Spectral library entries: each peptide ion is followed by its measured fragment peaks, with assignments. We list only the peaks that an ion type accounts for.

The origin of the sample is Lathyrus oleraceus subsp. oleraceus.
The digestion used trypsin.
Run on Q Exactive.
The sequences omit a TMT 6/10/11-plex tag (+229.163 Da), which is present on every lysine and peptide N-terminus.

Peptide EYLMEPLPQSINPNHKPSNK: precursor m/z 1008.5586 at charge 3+
110.072 | 10 (immonium H)
226.118 | 22 (int(PQ))
230.170 | 91 (intact tag)
295.140 | 12 (int(PQS-H2O))
313.150 | 18 (int(PQS))
331.218 | 16 (a1)
359.212 | 44 (b1)
376.275 | 10 (y1)
494.282 | 12 (a2)
522.276 | 59 (b2)
540.277 | 7 (int(PQSIN))
577.353 | 6 (y3)
607.365 | 20 (a3)
635.360 | 80 (b3)
656.394 | 7 (y4-H2O)
674.403 | 100 (y4)
690.412 | 20 (y8^2)
706.421 | 14 (int(PNHK))
738.407 | 6 (a4)
766.401 | 48 (b4)
867.450 | 20 (a5)
895.443 | 77 (b5)
992.491 | 16 (b6)
1031.661 | 19 (y5)
1077.583 | 7 (a7)
1105.581 | 29 (b7)
1919.078 | 17 (y13)
Probability correct: 0.99

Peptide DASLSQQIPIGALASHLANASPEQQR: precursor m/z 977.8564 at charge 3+
110.072 | 24 (immonium H)
216.098 | 9 (int(SQ))
230.170 | 45 (intact tag)
268.165 | 18 (int(PIG))
339.202 | 17 (int(QIP))
345.197 | 13 (b1)
416.234 | 11 (b2)
503.266 | 38 (b3)
588.354 | 13 (a4)
598.338 | 10 (b4-H2O)
616.350 | 54 (b4)
657.330 | 16 (y5)
685.372 | 31 (b5-H2O)
703.383 | 41 (b5)
813.431 | 23 (b6-H2O)
815.398 | 10 (y7)
831.440 | 38 (b6)
929.440 | 16 (y8)
931.505 | 17 (a7)
959.500 | 100 (b7)
1000.481 | 44 (y9)
1044.586 | 13 (a8)
1072.583 | 42 (b8)
1113.567 | 30 (y10)
1250.627 | 16 (y11)
1337.652 | 12 (y12)
1408.695 | 12 (y13)
Probability correct: 0.99

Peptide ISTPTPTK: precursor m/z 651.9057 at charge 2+
230.170 | 100 (intact tag)
315.259 | 24 (a1)
343.254 | 29 (b1)
376.275 | 17 (y1)
430.286 | 27 (b2)
503.340 | 15 (a3)
513.323 | 9 (b3-H2O)
531.335 | 20 (b3)
574.376 | 61 (y3)
729.434 | 11 (b5)
772.474 | 37 (y5)
960.552 | 26 (y7)
1302.805 | 92 (parent)
Probability correct: 0.99

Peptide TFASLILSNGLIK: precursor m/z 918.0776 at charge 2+
120.081 | 22 (immonium F)
230.170 | 100 (intact tag)
303.223 | 8 (a1)
331.217 | 12 (b1)
376.276 | 63 (y1)
478.287 | 21 (b2)
489.360 | 23 (y2)
549.324 | 19 (b3)
636.355 | 34 (b4)
659.465 | 8 (y4)
721.447 | 10 (a5)
731.430 | 11 (b5-H2O)
749.440 | 34 (b5)
860.542 | 13 (y6)
862.524 | 21 (b6)
973.627 | 8 (y7)
Probability correct: 0.99